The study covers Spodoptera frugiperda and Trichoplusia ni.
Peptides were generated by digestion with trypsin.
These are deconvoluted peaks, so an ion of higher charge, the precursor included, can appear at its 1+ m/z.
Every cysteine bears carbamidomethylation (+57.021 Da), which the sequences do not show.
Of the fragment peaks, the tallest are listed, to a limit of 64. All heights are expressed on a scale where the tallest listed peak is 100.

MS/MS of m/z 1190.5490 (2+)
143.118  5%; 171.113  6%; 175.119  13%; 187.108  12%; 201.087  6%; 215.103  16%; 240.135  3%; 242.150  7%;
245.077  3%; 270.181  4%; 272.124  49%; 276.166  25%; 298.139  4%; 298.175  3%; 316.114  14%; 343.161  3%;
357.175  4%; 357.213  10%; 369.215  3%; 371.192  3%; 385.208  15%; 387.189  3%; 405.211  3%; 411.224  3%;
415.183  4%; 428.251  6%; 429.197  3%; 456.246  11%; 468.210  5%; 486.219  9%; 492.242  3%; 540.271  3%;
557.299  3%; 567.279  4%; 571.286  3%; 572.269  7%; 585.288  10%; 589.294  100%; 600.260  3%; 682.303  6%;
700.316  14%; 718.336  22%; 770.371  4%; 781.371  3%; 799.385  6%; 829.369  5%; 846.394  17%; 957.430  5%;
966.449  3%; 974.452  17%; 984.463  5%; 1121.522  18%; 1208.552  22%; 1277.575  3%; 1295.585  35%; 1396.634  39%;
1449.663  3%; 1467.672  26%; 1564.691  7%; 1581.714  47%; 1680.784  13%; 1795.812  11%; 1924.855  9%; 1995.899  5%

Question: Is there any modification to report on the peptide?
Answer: The answer is no.

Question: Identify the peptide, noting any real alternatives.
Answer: DVGLAEDVNATSSFQQEPSETR - 99%

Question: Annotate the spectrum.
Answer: 143.12 (internal GL-CO) | 171.11 (internal GL) | 175.12 (y1) | 187.11 (a2) | 201.09 (internal AE) | 215.10 (b2) | 242.15 (internal GLA) | 245.08 (internal ED) | 270.18 (internal VGL) | 272.12 (b3) | 276.17 (y2) | 316.11 (internal AED) | 357.21 (a4) | 371.19 (internal GLAE) | 385.21 (b4) | 405.21 (y3) | 415.18 (internal AEDV) | 428.25 (a5) | 429.20 (internal LAED) | 456.25 (b5) | 492.24 (y4) | 567.28 (b6-H2O) | 571.29 (y5-H2O) | 572.27 (y5-NH3) | 585.29 (b6) | 589.29 (y5) | 682.30 (b7-H2O) | 700.32 (b7) | 718.34 (y6) | 781.37 (b8-H2O) | 799.39 (b8) | 829.37 (y7-NH3) | 846.39 (y7) | 957.43 (y8-NH3) | 966.45 (b10-H2O) | 974.45 (y8) | 984.46 (b10) | 1121.52 (y9) | 1208.55 (y10) | 1277.58 (y11-H2O) | 1295.59 (y11) | 1396.63 (y12) | 1449.66 (y13-H2O) | 1467.67 (y13) | 1564.69 (y14-NH3) | 1581.71 (y14) | 1680.78 (y15) | 1795.81 (y16) | 1924.86 (y17) | 1995.90 (y18)